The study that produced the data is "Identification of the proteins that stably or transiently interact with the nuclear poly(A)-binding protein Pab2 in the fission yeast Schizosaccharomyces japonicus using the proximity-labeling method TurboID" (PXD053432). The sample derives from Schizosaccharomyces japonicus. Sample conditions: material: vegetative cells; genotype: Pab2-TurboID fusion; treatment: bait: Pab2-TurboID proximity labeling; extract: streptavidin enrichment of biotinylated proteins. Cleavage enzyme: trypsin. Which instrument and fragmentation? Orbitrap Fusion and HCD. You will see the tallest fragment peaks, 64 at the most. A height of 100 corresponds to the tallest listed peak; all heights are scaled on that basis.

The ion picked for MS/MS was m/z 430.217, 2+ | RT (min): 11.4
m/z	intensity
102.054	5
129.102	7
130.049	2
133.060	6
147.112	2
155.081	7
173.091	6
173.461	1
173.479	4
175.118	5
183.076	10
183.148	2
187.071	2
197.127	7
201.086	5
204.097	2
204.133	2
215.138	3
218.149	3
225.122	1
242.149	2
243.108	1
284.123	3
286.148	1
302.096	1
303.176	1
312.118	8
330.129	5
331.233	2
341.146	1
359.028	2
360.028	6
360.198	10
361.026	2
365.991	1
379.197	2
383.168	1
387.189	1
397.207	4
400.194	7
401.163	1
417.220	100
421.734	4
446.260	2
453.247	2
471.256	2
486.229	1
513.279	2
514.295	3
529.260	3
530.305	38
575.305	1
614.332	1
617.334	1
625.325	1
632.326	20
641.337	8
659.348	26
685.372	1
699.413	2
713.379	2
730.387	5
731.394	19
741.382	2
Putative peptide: EAEIGGQR (confidence 0.99)
Monoisotopic mass: 858.4195 Da | Matched intensity: 62% | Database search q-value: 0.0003 | Source protein: Phosphoglycerate mutase (gpm1, B6JZG9) | Organism: Schizosaccharomyces japonicus | Observed mass: 858.419 Da
Fragment assignments:
  102.054 a1
  173.091 a2
  175.118 y1
  183.076 b2-H2O
  201.086 b2
  243.108 int. GGQ
  286.148 y2-NH3
  303.176 y2
  312.118 b3-H2O
  330.129 b3
  360.198 y3
  400.194 y4-NH3
  417.220 y4
  513.279 y5-NH3
  530.305 y5
  641.337 y6-H2O
  659.348 y6
  730.387 y7